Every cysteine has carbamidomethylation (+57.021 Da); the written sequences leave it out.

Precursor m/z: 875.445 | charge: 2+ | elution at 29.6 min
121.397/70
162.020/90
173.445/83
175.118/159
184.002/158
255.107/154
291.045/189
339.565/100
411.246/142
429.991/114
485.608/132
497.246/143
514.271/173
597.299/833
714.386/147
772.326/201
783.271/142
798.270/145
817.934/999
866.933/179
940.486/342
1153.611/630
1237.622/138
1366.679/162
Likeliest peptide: DRLPDAAAPESLPGQGR - 90%
Modifications: none
Explained intensity: 67%
Backbone bonds with an ion: 6 of 16
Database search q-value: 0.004
Source protein: Ankyrin repeat domain-containing protein SOWAHC (SOWAHC, Q53LP3)
Location: 116-132
Neutral mass: 1748.875 Da
Order taken from the database: R2-D5, P9-E10, S11-L12, P13-G16
Fragment annotation:
817.93  y16^2+
597.30  b5
1153.61  y12
940.49  y9
866.93  p-NH3^2+
514.27  y5
175.12  y1
255.11  b2-NH3
714.39  y7
497.25  y5-NH3

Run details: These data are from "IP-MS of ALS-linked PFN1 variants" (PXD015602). The sample derives from Homo sapiens. Enzyme used for proteolysis: trypsin. Note that the data were acquired on Q Exactive with HCD fragmentation.